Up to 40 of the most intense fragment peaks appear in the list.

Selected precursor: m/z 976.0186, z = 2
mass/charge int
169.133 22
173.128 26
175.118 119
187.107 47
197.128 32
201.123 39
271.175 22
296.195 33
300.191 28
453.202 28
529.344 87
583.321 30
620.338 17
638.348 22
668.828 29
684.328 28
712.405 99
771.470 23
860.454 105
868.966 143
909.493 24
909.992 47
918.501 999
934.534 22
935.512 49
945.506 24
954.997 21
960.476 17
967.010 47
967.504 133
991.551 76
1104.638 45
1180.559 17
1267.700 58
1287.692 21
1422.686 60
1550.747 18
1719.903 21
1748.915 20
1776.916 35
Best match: DVPSERYLGYLEQLLR
Probability correct: 99%
PTMs: none
Theoretical neutral mass: 1950.0211 Da
Intensity explained: 87%
Backbone bonds with an ion: 11 of 15
Measured neutral mass: 1950.023 Da
Peptide ends: one end was not made by the enzyme
Order not fixed by the main ion series: P3-E5, L11-E12
Assigned peaks: 918.50 is y15++ | 868.97 is y14++ | 967.50 is precursor-NH3++ | 175.12 is y1 | 860.45 is y14-NH3++ | 712.41 is y11++ | 529.34 is y4 | 991.55 is y8 | 1422.69 is b12 | 1267.70 is y10 | 187.11 is a2 | 967.01 is precursor-H2O++ | 909.99 is y15-NH3++ | 1104.64 is y9 | 1776.92 is b15 | 197.13 is VP internal | 684.33 is b6 | 909.49 is y15-H2O++ | 771.47 is y6 | 271.18 is y2-NH3 | 169.13 is VP-CO internal | 934.53 is y7 | 1719.90 is y14-NH3 | 1748.92 is a15 | 1550.75 is b13 | 1180.56 is b10 | 960.48 is b8

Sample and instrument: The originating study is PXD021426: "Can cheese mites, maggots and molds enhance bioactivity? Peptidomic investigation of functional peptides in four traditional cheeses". Species listed for the study: Bos taurus and Ovis aries. The sample: material: cheese; extract: water extract, Folch upper phase, C18 SPE peptides. The peptides result from digestion with trypsin. Recorded on Q Exactive.